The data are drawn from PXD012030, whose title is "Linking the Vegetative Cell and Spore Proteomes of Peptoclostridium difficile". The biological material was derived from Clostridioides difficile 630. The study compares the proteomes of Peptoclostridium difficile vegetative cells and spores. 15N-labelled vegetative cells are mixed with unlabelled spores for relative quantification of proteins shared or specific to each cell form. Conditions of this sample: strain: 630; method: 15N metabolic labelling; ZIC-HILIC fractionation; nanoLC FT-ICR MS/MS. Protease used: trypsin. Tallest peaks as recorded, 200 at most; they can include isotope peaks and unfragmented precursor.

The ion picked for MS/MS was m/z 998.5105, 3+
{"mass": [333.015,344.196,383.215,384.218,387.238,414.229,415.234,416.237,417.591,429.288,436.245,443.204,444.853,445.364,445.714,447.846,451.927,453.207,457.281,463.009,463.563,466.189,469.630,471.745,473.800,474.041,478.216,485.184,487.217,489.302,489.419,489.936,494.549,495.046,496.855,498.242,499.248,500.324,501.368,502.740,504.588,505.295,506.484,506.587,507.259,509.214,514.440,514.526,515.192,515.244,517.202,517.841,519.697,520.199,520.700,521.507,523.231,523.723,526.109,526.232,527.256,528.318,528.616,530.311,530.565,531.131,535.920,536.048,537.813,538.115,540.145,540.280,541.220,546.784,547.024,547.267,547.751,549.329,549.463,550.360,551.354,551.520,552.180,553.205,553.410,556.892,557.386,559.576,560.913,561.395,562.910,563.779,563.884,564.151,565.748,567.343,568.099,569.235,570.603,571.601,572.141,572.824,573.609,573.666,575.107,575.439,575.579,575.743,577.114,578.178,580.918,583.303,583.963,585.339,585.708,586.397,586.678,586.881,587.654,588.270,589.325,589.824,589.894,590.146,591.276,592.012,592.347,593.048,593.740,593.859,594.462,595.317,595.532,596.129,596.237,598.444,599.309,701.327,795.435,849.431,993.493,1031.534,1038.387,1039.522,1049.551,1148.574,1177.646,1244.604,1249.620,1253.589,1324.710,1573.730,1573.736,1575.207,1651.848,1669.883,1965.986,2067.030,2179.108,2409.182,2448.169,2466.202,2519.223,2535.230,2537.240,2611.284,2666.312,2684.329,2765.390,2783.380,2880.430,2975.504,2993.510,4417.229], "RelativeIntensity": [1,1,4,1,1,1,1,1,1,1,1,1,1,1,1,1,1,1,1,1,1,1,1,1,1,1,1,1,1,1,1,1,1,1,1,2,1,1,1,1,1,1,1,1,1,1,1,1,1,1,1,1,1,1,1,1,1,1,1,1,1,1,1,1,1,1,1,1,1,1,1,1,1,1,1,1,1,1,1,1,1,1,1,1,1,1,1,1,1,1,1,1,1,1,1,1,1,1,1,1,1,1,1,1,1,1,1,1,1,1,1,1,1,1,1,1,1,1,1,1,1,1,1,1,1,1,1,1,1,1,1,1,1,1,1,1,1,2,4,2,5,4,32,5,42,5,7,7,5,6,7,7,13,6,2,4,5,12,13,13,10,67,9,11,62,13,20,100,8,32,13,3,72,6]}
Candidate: IPVFAGNDITSEVYYFKPNQVLN[Deamidated]AHR
Probability correct: 0.95
PTMs: deamidation on N23
Calculated monoisotopic mass: 2992.5083 Da
Bonds covered: 14 of 25
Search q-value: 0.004
Organism: Clostridioides difficile
Peak assignments:
383.22 → y3
498.24 → y4
1049.55 → y9
1177.65 → y10
589.33 → y10++
1324.71 → y11
1965.99 → y16
2067.03 → y17
2409.18 → y20
2466.20 → y21
2537.24 → y22
2684.33 → y23
2783.38 → y24
2880.43 → y25
457.28 → b4
528.32 → b5
585.34 → b6
1244.60 → b12
2519.22 → y22-H2O
2666.31 → y23-H2O
429.29 → a4
500.32 → a5
2993.51 → p
344.20 → internal-PVF
415.23 → internal-PVFA
384.22 → y3 13C
416.24 → internal-PVFA 13C
499.25 → y4 13C
589.82 → y10++ 13C